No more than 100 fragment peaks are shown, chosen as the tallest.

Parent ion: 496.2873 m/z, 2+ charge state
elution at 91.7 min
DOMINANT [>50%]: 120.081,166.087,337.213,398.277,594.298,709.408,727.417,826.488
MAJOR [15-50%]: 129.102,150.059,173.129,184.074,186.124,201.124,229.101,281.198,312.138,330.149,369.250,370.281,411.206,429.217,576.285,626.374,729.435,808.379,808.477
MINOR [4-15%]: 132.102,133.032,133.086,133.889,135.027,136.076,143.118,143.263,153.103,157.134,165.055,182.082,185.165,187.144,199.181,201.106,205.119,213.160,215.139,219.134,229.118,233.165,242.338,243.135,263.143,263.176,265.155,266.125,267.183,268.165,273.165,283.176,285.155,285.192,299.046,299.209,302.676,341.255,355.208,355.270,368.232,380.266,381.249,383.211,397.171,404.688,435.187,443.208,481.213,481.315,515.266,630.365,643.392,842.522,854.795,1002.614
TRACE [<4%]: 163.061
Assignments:
imm F	120.08
y1	166.09
int(TV-CO)	173.13
int(LV-CO)	185.17
b2	186.12
int(PM-CO)	201.11
int(TV)	201.12
int(LV)	213.16
int(PM)	229.10
y2	265.16
b3-H2O	281.20
b3	299.21
int(PMT-H2O)	312.14
int(PMT)	330.15
int(KLV)	341.26
b7-H2O^2	355.21
a4	370.28
b4-H2O	380.27
b4-NH3	381.25
b4	398.28
int(VPMT)	429.22
y5-H2O	576.29
y5	594.30
b6	626.37
b7-H2O	709.41
b7	727.42
b8-H2O	808.48
b8	826.49
Matches:
  GKLVPMTVF (99%)
PTMs: none | Chemical formula: C47H78N10O11S | Monoisotopic mass: 990.5572 Da | Precursor mass error: +2.8 ppm | Cleavages seen: 6 of 8 | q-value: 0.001 | Source protein: Prolyl endopeptidase-like (PREPL, Q4J6C6) | Neutral mass: 990.560 Da | Residues the ladder does not order: G1-K2, P5-M6

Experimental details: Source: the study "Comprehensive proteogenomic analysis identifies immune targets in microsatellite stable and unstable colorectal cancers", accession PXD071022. Material from Homo sapiens was analysed. The peptides were measured without protease digestion. Instrument | Orbitrap Ascend.